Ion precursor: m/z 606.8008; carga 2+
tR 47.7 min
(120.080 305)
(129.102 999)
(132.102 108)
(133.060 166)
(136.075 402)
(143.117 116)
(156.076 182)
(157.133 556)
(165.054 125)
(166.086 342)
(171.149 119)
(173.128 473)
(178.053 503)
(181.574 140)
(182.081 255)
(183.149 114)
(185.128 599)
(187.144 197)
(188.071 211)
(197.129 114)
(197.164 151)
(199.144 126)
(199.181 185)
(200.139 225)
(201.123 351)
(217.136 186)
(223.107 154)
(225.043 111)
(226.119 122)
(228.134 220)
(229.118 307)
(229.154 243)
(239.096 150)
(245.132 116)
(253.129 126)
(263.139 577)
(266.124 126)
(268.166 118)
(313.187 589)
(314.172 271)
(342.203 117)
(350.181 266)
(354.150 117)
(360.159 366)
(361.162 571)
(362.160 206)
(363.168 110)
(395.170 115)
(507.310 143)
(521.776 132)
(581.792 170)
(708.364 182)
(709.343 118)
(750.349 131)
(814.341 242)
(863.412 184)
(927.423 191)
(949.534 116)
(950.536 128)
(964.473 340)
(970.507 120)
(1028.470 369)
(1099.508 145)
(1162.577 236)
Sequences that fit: {"LATIERSEM(+15.99)F": "secure, 99%"}
Modifications: oxidation on M9
Molecular formula: C52H85N13O18S
Mass error: +1.2 ppm
Intensity explained: 21%
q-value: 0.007
From protein: Collagen alpha-1(IV) chain (COL4A1, P02462)
Protein positions: 1633-1642
Organism: Homo sapiens
Matched peaks: Imm-F 120.080 | a2 157.133 | y1 166.086 | b2 185.128 | b3-H2O 268.166 | y6 814.341 | y7 927.423 | y8-CH4SO 964.473 | y8 1028.470 | y9 1099.508

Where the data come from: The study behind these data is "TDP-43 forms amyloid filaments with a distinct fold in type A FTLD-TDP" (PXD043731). Species sampled: Homo sapiens. The protease used was chymotrypsin. Fragmentation: HCD; instrument: Orbitrap Eclipse.